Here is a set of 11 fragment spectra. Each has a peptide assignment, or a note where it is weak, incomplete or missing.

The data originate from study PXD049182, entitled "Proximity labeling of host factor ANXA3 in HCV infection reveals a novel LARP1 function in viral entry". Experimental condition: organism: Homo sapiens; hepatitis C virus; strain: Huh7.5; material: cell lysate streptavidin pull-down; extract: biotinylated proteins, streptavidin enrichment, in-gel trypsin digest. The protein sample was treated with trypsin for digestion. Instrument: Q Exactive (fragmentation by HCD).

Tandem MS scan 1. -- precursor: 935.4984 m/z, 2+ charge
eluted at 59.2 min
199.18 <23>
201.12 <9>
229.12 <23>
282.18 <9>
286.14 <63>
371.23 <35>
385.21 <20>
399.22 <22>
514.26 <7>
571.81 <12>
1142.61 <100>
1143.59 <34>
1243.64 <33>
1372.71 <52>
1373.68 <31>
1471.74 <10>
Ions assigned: [(282.18, "y2 +PR(+10)"), (1142.61, "y10"), (571.81, "y10++"), (1372.71, "y12 +ET"), (229.12, "b2 +LD"), (286.14, "b3 +G"), (399.22, "b4 +L"), (201.12, "a2"), (371.23, "a4"), (385.21, "internal DGLV")]
Shortlist: {"LDGLVETPTGYIESLPR(+10)": "fairly high, 90%"}
Calculated monoisotopic mass: 1868.9759 Da

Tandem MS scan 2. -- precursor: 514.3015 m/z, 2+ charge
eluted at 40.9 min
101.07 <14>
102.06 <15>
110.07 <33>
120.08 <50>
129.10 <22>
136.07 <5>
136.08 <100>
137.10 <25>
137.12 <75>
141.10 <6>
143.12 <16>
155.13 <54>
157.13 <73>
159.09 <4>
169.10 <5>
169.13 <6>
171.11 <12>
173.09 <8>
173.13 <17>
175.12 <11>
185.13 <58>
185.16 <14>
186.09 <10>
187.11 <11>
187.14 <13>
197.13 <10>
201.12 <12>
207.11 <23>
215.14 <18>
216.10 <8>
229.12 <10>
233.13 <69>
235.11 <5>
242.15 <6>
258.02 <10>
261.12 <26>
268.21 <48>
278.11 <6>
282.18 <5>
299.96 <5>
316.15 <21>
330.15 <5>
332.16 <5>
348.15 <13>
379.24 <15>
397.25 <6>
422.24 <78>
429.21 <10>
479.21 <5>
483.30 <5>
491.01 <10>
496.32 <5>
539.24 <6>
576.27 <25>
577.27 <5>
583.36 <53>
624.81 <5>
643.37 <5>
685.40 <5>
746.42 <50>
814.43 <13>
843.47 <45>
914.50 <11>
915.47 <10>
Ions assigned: [(155.13, "y1 +K(+8)"), (268.21, "y2 +I"), (397.25, "y3 +E"), (583.36, "y5 +SV"), (746.42, "y6 +Y"), (843.47, "y7 +P"), (422.24, "y7++"), (185.13, "b2 +IA"), (282.18, "b3 +P"), (137.12, "y1-H2O"), (379.24, "y3-H2O"), (157.13, "a2"), (141.10, "internal AP-CO"), (169.10, "internal AP"), (187.11, "internal SV"), (201.12, "internal VE-CO"), (229.12, "internal VE"), (233.13, "internal PY-CO"), (261.12, "internal PY"), (316.15, "internal SVE"), (330.15, "internal PYS-H2O"), (332.16, "internal APY"), (348.15, "internal PYS"), (479.21, "internal YSVE"), (576.27, "internal PYSVE"), (102.06, "imm E"), (136.08, "imm Y")]
Shortlist: {"IAPYSVEIK(+8)": "high, 99%"}
Calculated monoisotopic mass: 1026.5841 Da

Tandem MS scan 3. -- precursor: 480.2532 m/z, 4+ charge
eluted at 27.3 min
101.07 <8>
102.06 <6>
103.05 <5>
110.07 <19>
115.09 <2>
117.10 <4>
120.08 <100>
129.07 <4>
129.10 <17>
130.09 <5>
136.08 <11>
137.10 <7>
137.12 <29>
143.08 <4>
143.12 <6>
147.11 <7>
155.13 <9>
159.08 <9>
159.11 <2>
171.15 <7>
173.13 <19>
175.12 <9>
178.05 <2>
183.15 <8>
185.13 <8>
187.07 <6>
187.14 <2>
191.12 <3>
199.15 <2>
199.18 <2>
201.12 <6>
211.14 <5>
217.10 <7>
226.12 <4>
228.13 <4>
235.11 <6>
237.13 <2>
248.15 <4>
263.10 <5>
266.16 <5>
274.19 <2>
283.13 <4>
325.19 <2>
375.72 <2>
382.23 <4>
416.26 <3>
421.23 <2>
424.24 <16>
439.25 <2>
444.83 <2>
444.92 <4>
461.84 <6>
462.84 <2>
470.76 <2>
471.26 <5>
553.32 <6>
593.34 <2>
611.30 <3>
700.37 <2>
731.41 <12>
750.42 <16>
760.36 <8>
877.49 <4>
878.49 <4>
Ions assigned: [(155.13, "y1 +K(+8)"), (553.32, "y5"), (877.49, "y8 +PQV"), (439.25, "y8++"), (263.10, "b2 +FD"), (137.12, "y1-H2O"), (266.16, "y2-NH3"), (235.11, "a2"), (325.19, "internal PQV"), (101.07, "imm Q"), (110.07, "imm H"), (120.08, "imm F"), (878.49, "y8 M+1")]
Shortlist: {"FDATSM(ox)HVK(+8)PQVAAQQK(+8)": "very low, 35%"}

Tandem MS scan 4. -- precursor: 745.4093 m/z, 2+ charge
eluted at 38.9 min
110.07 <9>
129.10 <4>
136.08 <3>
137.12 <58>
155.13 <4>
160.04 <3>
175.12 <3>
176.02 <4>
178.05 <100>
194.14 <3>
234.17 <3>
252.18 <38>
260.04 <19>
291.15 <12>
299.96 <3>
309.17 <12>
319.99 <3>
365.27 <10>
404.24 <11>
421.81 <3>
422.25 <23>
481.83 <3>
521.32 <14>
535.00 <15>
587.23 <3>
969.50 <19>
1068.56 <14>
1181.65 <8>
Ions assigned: [(155.13, "y1 +K(+8)"), (252.18, "y2 +P"), (365.27, "y3 +L"), (969.50, "y9"), (1068.56, "y10 +V"), (1181.65, "y11 +L"), (309.17, "b3 +DGK(+8)"), (422.25, "b4 +L"), (521.32, "b5 +V"), (137.12, "y1-H2O"), (234.17, "y2-H2O"), (291.15, "b3-H2O"), (404.24, "b4-H2O"), (194.14, "internal GK(+8)")]
Shortlist: {"DGK(+8)LVSESSDVLPK(+8)": "fairly high, 90%"}
Calculated monoisotopic mass: 1488.8006 Da

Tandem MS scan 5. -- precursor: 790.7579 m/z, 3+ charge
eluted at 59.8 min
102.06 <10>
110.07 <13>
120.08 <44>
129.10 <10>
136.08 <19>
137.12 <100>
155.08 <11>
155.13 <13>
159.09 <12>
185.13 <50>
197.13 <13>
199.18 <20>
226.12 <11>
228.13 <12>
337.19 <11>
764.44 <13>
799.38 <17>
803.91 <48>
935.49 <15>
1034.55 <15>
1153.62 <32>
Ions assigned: [(185.13, "y1 +R(+10)"), (799.38, "y7"), (935.49, "y8 +K(+8)"), (1034.55, "y9 +V"), (803.91, "y15++"), (337.19, "b3 +K(+8)AE"), (764.44, "b7"), (155.08, "internal PG"), (102.06, "imm E"), (120.08, "imm F")]
Shortlist: {"K(+8)AEVNTIPGFDGVVK(+8)DAEEAVR(+10)": "fairly high, 90%"}
Calculated monoisotopic mass: 2369.2437 Da

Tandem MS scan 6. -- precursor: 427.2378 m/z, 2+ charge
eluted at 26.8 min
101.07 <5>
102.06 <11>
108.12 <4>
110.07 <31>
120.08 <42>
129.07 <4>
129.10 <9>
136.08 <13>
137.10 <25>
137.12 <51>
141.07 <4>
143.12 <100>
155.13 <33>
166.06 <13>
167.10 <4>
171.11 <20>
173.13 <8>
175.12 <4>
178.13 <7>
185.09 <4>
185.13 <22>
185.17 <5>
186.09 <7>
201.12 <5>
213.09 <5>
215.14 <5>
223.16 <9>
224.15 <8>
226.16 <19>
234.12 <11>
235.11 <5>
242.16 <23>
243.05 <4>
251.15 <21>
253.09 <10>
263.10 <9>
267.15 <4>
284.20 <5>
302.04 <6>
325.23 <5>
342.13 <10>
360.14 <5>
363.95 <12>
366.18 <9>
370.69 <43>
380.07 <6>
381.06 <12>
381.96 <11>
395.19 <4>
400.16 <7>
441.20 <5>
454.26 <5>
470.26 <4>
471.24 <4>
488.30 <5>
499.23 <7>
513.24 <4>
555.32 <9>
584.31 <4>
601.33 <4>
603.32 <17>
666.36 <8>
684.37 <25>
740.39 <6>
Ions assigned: [(155.13, "y1 +K(+8)"), (242.16, "y2 +S"), (488.30, "y4 +FV"), (603.32, "y5 +D"), (740.39, "y6 +H"), (370.69, "y6++"), (251.15, "b2 +LH"), (366.18, "b3 +D"), (513.24, "b4 +F"), (137.12, "y1-H2O"), (224.15, "y2-H2O"), (223.16, "a2"), (400.16, "internal HDF"), (499.23, "internal HDFV"), (110.07, "imm H"), (120.08, "imm F")]
Shortlist: {"LHDFVSK(+8)": "high, 99%"}
Calculated monoisotopic mass: 852.4585 Da

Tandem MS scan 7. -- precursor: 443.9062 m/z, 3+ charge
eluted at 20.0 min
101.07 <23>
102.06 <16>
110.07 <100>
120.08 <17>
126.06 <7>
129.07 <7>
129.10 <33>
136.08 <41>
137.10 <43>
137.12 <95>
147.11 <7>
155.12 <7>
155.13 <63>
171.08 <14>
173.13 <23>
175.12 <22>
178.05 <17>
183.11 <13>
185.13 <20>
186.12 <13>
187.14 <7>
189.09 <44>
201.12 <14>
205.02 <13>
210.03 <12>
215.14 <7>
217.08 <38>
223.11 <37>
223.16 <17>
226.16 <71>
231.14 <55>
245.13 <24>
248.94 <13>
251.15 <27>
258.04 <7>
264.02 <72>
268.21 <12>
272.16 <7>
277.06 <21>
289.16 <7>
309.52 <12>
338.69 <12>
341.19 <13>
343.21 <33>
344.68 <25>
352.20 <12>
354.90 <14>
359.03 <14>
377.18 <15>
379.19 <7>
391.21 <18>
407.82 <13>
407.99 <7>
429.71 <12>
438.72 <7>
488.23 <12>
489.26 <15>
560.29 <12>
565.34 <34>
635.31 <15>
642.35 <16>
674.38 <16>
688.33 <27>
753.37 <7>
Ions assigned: [(155.13, "y1 +K(+8)"), (226.16, "y2 +A"), (341.19, "y3 +D"), (642.35, "y6 +STL"), (251.15, "b2 +HL"), (352.20, "b3 +T"), (489.26, "b4 +H"), (245.13, "b4++"), (560.29, "b5 +A"), (344.68, "b6++ +Q"), (438.72, "b8++ +ST"), (137.12, "y1-H2O"), (753.37, "y7-NH3"), (379.19, "b7-H2O++"), (429.71, "b8-H2O++"), (223.16, "a2"), (101.07, "imm Q"), (110.07, "imm H")]
Shortlist: {"HLTHAQSTLDAK(+8)": "high, 99%"}
Calculated monoisotopic mass: 1328.6928 Da

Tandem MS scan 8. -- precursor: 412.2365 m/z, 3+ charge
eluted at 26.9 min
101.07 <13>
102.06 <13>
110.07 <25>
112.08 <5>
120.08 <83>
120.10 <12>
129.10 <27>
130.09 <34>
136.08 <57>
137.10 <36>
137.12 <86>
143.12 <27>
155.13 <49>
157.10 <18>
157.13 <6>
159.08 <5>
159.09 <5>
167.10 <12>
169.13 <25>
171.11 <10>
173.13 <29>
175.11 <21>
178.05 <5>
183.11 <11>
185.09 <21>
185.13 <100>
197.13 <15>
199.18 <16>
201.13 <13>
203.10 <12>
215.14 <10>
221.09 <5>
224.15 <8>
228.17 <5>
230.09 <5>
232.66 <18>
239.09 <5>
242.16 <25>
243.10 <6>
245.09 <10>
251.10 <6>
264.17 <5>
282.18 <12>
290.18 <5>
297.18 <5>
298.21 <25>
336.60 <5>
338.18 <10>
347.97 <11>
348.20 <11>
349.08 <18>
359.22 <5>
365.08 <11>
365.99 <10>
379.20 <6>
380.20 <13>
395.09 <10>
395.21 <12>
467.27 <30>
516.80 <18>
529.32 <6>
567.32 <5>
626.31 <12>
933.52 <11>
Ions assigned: [(155.13, "y1 +K(+8)"), (242.16, "y2 +S"), (933.52, "y8"), (467.27, "y8++"), (516.80, "y9++ +V"), (567.32, "y10++ +T"), (203.10, "b2 +TT"), (137.12, "y1-H2O"), (224.15, "y2-H2O"), (185.09, "b2-H2O"), (175.11, "a2"), (136.08, "imm Y")]
Shortlist: {"TTVPR(+10)PAPYSK(+8)": "high, 99%"}
Calculated monoisotopic mass: 1233.6836 Da

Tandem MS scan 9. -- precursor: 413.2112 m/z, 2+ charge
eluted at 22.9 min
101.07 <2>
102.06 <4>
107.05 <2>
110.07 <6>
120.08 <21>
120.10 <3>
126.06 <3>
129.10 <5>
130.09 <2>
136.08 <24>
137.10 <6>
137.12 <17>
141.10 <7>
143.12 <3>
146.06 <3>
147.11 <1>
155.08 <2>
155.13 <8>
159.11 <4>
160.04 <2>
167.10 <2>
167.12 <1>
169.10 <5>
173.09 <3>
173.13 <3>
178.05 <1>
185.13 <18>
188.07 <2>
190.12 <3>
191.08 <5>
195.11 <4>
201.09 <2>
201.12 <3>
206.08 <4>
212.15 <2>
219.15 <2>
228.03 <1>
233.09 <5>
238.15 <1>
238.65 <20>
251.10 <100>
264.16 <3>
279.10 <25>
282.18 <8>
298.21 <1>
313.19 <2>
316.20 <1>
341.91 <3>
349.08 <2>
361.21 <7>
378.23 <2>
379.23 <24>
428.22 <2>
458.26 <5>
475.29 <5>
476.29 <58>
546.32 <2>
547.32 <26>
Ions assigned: [(185.13, "y1 +R(+10)"), (282.18, "y2 +P"), (379.23, "y3 +P"), (476.29, "y4 +P"), (238.65, "y4++"), (547.32, "y5 +A"), (279.10, "b2 +DY"), (167.12, "y1-H2O"), (251.10, "a2"), (141.10, "internal AP-CO"), (169.10, "internal AP"), (195.11, "internal PP"), (136.08, "imm Y")]
Shortlist: {"DYAPPPR(+10)": "high, 99%"}
Calculated monoisotopic mass: 824.4056 Da

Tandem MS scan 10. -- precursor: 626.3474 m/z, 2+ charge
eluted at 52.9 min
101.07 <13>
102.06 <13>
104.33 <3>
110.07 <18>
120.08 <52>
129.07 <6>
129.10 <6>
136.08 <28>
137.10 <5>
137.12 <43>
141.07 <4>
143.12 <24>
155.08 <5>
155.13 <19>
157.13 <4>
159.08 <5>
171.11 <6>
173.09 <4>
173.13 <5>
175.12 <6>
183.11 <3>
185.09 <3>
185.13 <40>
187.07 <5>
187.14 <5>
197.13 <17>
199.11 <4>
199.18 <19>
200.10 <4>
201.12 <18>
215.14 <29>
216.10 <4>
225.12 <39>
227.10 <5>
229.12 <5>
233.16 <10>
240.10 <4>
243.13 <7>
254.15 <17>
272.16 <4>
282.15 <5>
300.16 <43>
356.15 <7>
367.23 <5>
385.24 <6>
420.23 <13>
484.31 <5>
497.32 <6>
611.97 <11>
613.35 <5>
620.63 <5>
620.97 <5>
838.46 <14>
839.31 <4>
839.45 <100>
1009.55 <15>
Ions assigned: [(185.13, "y1 +R(+10)"), (272.16, "y2 +S"), (484.31, "y4 +LV"), (613.35, "y5 +E"), (839.45, "y7 +PE"), (420.23, "y7++"), (1009.55, "y9 +GL"), (243.13, "b2 +EL"), (300.16, "b3 +G"), (254.15, "y2-H2O"), (225.12, "b2-H2O"), (282.15, "b3-H2O"), (102.06, "a1"), (215.14, "a2"), (143.12, "internal LG-CO"), (171.11, "internal LG"), (199.11, "internal PE-CO"), (227.10, "internal PE"), (356.15, "internal PEE")]
Shortlist: {"ELGLPEELVSR(+10)": "high, 98%"}
Calculated monoisotopic mass: 1250.6746 Da

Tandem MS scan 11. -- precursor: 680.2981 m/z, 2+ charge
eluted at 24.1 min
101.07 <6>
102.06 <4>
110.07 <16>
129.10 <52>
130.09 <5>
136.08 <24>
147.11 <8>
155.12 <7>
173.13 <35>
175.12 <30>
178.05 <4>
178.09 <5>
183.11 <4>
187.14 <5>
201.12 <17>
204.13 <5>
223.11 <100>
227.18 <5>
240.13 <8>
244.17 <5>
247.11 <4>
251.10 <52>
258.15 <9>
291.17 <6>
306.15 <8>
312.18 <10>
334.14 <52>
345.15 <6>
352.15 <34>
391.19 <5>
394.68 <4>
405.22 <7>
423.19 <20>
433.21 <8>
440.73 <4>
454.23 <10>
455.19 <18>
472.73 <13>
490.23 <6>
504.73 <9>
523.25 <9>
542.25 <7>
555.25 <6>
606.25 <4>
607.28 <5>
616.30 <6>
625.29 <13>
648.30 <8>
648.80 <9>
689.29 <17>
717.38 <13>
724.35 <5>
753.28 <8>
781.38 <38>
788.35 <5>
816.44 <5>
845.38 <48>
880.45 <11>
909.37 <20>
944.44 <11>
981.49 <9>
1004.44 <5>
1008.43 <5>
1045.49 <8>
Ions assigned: [(175.12, "y1 +R"), (312.18, "y2 +H"), (606.25, "y4 +MM(diox)"), (753.28, "y5 +M(ox)"), (909.37, "y7 +GV"), (455.19, "y7++"), (1008.43, "y8 +V"), (504.73, "y8++"), (555.25, "y9++ +T"), (251.10, "b2 +SY"), (352.15, "b3 +T"), (689.29, "y5-CH4SO"), (845.38, "y7-CH4SO"), (423.19, "y7-CH4SO++"), (944.44, "y8-CH4SO"), (472.73, "y8-CH4SO++"), (1045.49, "y9-CH4SO"), (523.25, "y9-CH4SO++"), (334.14, "b3-H2O"), (433.21, "b4-H2O"), (490.23, "b5-H2O"), (223.11, "a2"), (648.30, "prec-CH4SO++"), (173.13, "internal TV-CO"), (183.11, "internal TV-H2O"), (201.12, "internal TV"), (240.13, "internal TVG-H2O"), (258.15, "internal TVG"), (110.07, "imm H"), (136.08, "imm Y"), (648.80, "prec-CH4SO++ M+1")]
Shortlist: {"SYTVGVM(ox)MM(diox)HR": "low, 45%", "SYTVGVM(ox)M(diox)MHR": "low, 40%"}
Positional isomers that this scan does not fully resolve.